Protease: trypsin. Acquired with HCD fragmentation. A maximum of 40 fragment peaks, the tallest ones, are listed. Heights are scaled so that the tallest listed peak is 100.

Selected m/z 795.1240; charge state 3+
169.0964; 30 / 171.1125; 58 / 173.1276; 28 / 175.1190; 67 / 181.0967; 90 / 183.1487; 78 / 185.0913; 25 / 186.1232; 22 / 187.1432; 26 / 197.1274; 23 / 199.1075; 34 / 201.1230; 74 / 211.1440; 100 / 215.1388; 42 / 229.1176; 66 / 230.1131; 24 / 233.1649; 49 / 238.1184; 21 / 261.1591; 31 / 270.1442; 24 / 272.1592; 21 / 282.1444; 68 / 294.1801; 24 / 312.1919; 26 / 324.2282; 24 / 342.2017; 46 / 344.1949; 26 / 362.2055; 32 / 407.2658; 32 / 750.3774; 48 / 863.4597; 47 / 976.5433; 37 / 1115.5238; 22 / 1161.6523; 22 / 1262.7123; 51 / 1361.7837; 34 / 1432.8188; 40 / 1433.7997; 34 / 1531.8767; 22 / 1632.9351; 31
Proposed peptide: GAPTTPLITVAVTK[+57.0215]LIAEVFER (low)
Observed mass: 2382.350 Da
Interpreted peaks: 175.12 y1 | 270.14 int(APT) | 272.16 int(TVA) | 294.18 int(TPL-H2O) | 312.19 int(TPL) | 324.23 int(PLI) | 750.38 y6 | 863.46 y7 | 976.54 y8 | 1161.65 y9 | 1262.71 y10 | 1361.78 y11 | 1432.82 y12 | 1531.88 y13 | 1632.94 y14